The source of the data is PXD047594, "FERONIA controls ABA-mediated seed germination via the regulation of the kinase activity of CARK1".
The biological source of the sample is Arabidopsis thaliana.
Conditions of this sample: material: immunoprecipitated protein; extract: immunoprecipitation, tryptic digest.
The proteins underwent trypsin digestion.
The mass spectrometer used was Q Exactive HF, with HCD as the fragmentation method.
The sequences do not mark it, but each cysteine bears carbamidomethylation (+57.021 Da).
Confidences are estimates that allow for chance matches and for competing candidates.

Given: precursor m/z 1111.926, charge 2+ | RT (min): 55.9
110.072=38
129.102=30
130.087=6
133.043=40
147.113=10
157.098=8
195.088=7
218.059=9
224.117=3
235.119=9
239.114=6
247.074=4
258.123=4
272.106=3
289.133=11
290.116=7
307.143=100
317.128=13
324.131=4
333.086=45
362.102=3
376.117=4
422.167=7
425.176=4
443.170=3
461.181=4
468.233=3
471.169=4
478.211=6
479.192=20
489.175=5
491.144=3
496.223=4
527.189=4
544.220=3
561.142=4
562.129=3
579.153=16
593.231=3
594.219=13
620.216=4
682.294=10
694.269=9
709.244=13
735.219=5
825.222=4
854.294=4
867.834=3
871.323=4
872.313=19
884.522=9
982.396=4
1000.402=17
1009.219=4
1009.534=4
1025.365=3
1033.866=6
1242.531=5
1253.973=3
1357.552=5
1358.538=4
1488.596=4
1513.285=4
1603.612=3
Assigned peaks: 129.10 [a2], 130.09 [y1-17], 133.04 [immonium C(cam)], 147.11 [y1], 157.10 [b2], 218.06 [int CG], 247.07 [int DM], 289.13 [a3], 290.12 [y2-17], 307.14 [y2], 317.13 [b3], 333.09 [int CGD], 362.10 [int DMD], 376.12 [int MDE], 422.17 [y3], 461.18 [y4-18], 471.17 [b5-18], 479.19 [y4], 489.18 [b5], 491.14 [int DMDE], 594.22 [y5], 620.22 [b6], 709.24 [y6], 854.29 [y7-18], 867.83 [y14^2+], 872.31 [y7], 982.40 [y8-18], 1000.40 [y8], 1025.37 [y17-17^2+], 1033.87 [y17^2+], 1242.53 [y10], 1357.55 [y11], 1488.60 [y12], 1603.61 [y13]
Top hit: GVCGDMDMDEIKYDDGN[Deamidated]CK
Estimated probability: 99%
Alternatives: none close
Modifications: deamidation on N17
Calculated mass: 2221.8272 Da
Intensity explained: 70%
Bonds covered: 15 of 18
Measured neutral mass: 2221.837 Da
Order taken from the database: G1-V2, G4-D5, E10-I11